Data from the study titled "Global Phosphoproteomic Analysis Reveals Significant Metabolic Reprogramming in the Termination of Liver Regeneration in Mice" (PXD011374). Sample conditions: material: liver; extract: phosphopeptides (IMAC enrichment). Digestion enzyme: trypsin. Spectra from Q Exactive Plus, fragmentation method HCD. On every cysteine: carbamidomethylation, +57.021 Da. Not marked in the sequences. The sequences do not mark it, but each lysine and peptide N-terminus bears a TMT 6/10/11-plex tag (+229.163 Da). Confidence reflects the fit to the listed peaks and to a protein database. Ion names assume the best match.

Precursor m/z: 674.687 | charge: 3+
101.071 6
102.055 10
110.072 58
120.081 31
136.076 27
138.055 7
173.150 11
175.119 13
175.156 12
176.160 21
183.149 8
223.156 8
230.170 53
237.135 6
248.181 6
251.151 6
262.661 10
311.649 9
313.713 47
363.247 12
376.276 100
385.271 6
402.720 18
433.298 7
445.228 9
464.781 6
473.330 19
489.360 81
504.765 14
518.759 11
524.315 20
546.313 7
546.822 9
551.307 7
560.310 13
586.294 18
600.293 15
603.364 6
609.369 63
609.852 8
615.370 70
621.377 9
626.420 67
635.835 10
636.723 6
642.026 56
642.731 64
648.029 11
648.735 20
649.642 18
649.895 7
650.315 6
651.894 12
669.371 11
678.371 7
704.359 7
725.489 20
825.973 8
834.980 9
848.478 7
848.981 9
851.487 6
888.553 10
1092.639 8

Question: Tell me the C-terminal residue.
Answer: Lysine (K)

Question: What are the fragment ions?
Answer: 376.276 (y1+), 489.360 (y2+), 626.420 (y3+), 313.713 (y3++), 725.489 (y4+), 363.247 (y4++), 888.553 (y5+), 1092.639 (y7+), 546.822 (y7++), 603.364 (y8++), 651.894 (y9++), 311.649 (b3-H3PO4++), 445.228 (b6-H3PO4++), 518.759 (b7-H3PO4++), 600.293 (b8-H3PO4++), 642.026 (parent-H3PO4+++), 223.156 (internal HL-CO), 237.135 (internal VH), 251.151 (internal HL), 110.072 (Imm-H), 120.081 (Imm-F), 136.076 (Imm-Y), 230.170 (cleaved tag)

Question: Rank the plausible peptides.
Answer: S(+79.97)RS(+79.97)PLGFYVHLK
Certainty: 99%

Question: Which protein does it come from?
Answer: RNA-binding protein 12B-A (Rbm12b1, Q80YR9), residues 277 to 288 (not unique: other genes encoding it, 1).

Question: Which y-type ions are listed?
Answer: y1, y2, y3, y4, y5, y7, y8 and y9.

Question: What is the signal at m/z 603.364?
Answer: m/z 603.364 corresponds to y8++, i.e. the last 8 residues (LGFYVHLK), charge 2+.